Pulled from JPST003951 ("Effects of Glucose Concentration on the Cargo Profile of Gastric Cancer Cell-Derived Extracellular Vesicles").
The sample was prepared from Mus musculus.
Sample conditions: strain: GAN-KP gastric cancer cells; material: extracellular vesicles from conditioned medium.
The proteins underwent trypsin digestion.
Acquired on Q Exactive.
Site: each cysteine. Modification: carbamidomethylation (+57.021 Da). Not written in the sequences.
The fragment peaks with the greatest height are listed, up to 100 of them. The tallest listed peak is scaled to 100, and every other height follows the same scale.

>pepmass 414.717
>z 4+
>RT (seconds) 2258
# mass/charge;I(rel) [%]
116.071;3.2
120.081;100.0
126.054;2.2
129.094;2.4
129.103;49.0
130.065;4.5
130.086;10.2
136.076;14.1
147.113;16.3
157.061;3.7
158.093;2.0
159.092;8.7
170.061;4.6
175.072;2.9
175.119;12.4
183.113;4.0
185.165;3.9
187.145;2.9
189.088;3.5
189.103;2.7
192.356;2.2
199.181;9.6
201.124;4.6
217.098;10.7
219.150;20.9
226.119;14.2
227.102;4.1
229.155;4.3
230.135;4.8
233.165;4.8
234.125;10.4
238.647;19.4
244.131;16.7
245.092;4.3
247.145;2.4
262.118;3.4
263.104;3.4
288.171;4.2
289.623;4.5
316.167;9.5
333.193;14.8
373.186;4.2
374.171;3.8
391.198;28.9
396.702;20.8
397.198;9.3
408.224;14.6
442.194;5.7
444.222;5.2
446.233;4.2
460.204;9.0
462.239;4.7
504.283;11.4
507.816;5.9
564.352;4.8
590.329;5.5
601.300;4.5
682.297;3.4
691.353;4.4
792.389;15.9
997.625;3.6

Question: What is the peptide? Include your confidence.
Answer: KDFINFVSDKEWK
Estimated confidence: 99%

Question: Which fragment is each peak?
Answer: 120.081: Imm-F | 129.103: y1-H2O | 391.198: b3 | 219.150: internal-FV-CO | 396.702: y6 2+ | 244.131: b2 | 147.113: y1 | 792.389: y6 | 333.193: y2 | 226.119: b2-H2O | 504.283: b4 | 234.125: internal-NF-CO | 130.086: y1-NH3 | 316.167: y2-NH3 | 460.204: internal-SDKE | 159.092: Imm-W | 590.329: y4 | 444.222: y3-H2O | 462.239: y3 | 601.300: b5-NH3 | 373.186: b3-H2O | 446.233: y7 2+ | 227.102: b2-NH3 | 374.171: b3-NH3 | 262.118: internal-NF | 263.104: internal-DF | 247.145: internal-FV

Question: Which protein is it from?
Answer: Thioredoxin-related transmembrane protein 1 (Tmx1, Q8VBT0), residues 121 to 133.

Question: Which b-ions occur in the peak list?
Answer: b2, b3 and b4.

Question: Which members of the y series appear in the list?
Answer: y1, y2, y3, y4, y6 and y7.

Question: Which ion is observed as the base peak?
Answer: m/z 120.081, ion Imm-F, the immonium ion of phenylalanine.